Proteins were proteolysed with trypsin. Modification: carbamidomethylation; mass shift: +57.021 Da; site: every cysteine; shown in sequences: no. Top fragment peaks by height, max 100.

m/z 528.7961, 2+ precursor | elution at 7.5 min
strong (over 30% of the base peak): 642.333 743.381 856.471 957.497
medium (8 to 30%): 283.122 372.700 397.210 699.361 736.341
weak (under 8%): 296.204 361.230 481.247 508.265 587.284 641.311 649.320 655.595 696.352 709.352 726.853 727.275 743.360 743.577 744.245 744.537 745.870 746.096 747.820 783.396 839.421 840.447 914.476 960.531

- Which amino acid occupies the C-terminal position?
  Arginine, symbol R.

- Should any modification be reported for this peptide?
  No, there is none to report.

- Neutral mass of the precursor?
  Take the m/z, subtract 1.00728, multiply what remains by 2, and you get 1055.578 Da.

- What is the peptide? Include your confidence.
  VTITGSHSVR
How sure: almost certain
Lower-ranked matches: nothing close

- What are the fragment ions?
  - 743.381: y7
- 856.471: y8
- 642.333: y6
- 957.497: y9
- 481.247: y4-NH3
- 839.421: y8-NH3
- 783.396: b8

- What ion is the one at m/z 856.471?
  m/z 856.471 corresponds to y8, i.e. the last 8 residues (ITGSHSVR), charge 1+.

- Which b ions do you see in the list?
  b8.